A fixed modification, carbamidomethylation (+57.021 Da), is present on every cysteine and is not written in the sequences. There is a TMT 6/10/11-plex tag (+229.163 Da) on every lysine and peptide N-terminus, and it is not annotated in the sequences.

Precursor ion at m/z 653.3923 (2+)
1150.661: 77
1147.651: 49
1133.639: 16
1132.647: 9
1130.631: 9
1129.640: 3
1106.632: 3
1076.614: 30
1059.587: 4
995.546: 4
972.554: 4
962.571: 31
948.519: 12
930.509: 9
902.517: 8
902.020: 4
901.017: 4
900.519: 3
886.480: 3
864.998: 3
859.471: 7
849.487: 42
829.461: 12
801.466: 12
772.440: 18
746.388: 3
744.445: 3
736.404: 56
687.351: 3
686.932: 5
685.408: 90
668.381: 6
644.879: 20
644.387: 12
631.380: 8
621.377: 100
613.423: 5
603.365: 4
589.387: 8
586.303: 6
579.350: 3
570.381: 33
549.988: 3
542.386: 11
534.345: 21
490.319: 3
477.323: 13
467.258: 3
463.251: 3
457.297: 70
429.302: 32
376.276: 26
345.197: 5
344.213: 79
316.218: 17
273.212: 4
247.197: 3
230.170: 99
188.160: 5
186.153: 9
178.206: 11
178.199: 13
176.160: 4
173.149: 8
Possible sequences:
  NLIDSGTK (99%)
Modifications: only the fixed ones | Theoretical neutral mass: 1304.7706 Da | Share of listed intensity explained: 70% | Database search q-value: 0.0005 | Protein match: Methylmalonate-semialdehyde/malonate-semialdehyde dehydrogenase [acylating], mitochondrial (Aldh6a1, Q9EQ20) | Order not fixed by the main ion series: none
Explained peaks:
376.276  y1+ +K
477.323  y2+ +T
534.345  y3+ +G
621.377  y4+ +S
736.404  y5+ +D
849.487  y6+ +I
962.571  y7+ +L
344.213  b1+ +N
457.297  b2+ +L
570.381  b3+ +I
685.408  b4+ +D
772.440  b5+ +S
829.461  b6+ +G
930.509  b7+ +T
603.365  y4-H2O+
668.381  b4-NH3+
316.218  a1+
429.302  a2+
542.386  a3+
744.445  a5+
801.466  a6+
902.517  a7+
644.387  precursor-H2O++
644.879  precursor-NH3++
230.170  whole tag

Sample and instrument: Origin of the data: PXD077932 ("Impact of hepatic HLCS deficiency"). Organism(s): Mus musculus. Peptides were produced with trypsin as the protease. The peptide ions were fragmented by HCD; the mass spectrometer was Orbitrap Fusion Lumos.